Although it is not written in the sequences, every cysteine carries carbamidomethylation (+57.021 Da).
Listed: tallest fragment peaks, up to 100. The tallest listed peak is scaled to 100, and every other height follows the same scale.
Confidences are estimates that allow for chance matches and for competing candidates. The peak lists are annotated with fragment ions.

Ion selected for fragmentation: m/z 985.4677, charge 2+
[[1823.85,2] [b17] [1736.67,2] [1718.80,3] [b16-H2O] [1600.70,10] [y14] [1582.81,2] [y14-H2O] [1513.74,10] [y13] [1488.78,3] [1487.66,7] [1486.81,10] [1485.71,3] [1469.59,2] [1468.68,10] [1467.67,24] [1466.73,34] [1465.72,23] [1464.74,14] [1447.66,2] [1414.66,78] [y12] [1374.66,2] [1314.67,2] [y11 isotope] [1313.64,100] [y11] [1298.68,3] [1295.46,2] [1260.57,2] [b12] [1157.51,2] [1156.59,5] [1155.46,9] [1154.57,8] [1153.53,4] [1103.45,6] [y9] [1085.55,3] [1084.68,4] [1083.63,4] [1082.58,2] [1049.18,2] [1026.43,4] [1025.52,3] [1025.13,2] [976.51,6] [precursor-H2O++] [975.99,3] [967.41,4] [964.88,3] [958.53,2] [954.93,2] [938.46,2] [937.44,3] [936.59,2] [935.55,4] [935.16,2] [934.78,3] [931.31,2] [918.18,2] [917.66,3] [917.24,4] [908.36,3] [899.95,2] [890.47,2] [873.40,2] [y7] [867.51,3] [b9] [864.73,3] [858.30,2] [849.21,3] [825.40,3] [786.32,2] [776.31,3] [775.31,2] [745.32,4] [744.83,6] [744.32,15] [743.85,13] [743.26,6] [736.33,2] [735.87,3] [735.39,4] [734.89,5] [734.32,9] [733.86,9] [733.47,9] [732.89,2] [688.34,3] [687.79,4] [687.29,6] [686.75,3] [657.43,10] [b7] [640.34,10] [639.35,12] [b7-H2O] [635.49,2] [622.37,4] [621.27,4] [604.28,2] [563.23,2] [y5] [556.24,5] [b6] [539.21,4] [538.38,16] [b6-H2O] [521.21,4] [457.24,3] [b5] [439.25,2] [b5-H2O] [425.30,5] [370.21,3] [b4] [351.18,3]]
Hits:
- AANLSVTPIDDYFDDVSK	99%
PTMs: none | Explained intensity: 41% | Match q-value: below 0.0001 | Protein: RNA helicase (AB1Y20_014677, A0AB34IDK0) | Location: 609-626 | Protein's organism: Prymnesium parvum | Neutral mass: 1968.921 Da

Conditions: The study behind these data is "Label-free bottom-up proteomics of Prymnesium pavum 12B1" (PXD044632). Taxonomy: Prymnesium parvum. Conditions of this sample: strain: 12B1; material: lyophilized cell pellet; extract: tryptic peptides (urea/SDS lysate). For digestion, trypsin was used. The spectra come from Orbitrap Fusion, and fragmentation was by CID. Fragments were measured at unit resolution, so match them within 0.5 m/z.